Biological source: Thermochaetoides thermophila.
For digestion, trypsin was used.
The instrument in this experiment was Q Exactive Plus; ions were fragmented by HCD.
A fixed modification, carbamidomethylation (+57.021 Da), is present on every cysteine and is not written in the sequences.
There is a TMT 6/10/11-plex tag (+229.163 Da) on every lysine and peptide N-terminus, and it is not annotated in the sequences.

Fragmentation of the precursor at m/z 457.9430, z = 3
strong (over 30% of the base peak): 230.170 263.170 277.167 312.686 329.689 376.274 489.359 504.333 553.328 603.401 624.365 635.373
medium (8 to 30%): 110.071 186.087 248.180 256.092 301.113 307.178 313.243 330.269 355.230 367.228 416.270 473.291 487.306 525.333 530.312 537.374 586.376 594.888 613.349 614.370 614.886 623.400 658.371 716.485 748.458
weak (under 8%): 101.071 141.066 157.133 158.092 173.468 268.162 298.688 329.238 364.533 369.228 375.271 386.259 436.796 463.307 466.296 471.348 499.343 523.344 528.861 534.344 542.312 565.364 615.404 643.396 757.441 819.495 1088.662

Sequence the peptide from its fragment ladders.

Precursor (3+) at m/z 457.9430: neutral mass 1370.807 Da.

y ladder, read from the C-terminal end, beginning with water plus a proton (19.018):
y1 376.274: +357.256 = K(+229.16)
y2 504.333: +128.059 = Q
y3 635.373: +131.040 = M
y4 748.458: +113.085 = L/I
y5 819.495: +71.037 = A
Between the last y ion and the whole peptide (MH+): 552.32 = a gap that may be H + W, after taking off the terminal +229.16 (this step gives no order)

The b series is read from the N-terminus and starts from a proton (1.007):
b1 329.238: +328.231 = V with the terminal +229.16
b2 416.270: +87.032 = S
b3 553.328: +137.058 = H
b4 624.365: +71.037 = A

The match is VSHAIMQK (calculated mass 1370.811 Da). Telling L from I takes more than these masses.

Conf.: secure
Interpreted peaks: 376.274 = y1, 504.333 = y2, 635.373 = y3, 748.458 = y4, 819.495 = y5, 329.238 = b1, 416.270 = b2, 553.328 = b3, 277.167 = b3++, 624.365 = b4, 312.686 = b4++, 369.228 = b5++, 487.306 = y2-NH3, 268.162 = b3-H2O++, 525.333 = a3, 101.071 = imm Q, 110.071 = imm H, 230.170 = tag ion